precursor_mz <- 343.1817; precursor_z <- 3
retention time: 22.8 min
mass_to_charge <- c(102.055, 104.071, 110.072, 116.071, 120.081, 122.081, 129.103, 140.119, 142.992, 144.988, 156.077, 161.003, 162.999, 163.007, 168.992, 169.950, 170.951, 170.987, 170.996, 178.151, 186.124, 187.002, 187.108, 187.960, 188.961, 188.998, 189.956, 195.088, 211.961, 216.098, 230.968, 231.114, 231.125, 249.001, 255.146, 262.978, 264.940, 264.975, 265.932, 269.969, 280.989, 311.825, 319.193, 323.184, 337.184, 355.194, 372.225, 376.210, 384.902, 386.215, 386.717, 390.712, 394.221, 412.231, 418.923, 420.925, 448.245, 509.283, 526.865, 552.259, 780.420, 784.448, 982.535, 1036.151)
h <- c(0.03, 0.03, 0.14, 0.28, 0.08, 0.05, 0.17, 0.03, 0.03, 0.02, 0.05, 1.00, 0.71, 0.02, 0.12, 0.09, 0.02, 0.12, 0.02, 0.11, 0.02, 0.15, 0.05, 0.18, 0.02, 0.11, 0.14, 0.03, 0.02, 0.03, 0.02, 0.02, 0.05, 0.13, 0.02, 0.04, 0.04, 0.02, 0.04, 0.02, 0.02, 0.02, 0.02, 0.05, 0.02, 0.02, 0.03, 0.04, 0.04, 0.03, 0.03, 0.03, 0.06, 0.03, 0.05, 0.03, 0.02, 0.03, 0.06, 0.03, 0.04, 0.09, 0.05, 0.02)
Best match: NEFKHGKAP
Confidence: 99%
Other possibilities: nothing close
PTMs: none
Molecular formula: C46H70N14O13
Precursor error: -1.4 ppm
Matched intensity: 16%
Species: Homo sapiens
Precursor neutral mass: 1026.523 Da
Stretches of unproven order: N1-E2, G6-K7
Fragment annotation: 102.055 -> imm(E), 110.072 -> imm(H), 116.071 -> y1, 120.081 -> imm(F), 187.108 -> y2, 216.098 -> a2, 255.146 -> y5^2, 319.193 -> y6^2, 372.225 -> y4, 448.245 -> y8-H2O^2, 509.283 -> y5, 784.448 -> y7

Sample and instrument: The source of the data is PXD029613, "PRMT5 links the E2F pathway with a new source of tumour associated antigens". Material from Homo sapiens was analysed. Conditions of this sample: strain: HCT116; material: colon cancer cells. No enzymatic digestion preceded the measurement of these peptides. The peptides were measured on Orbitrap Fusion Lumos.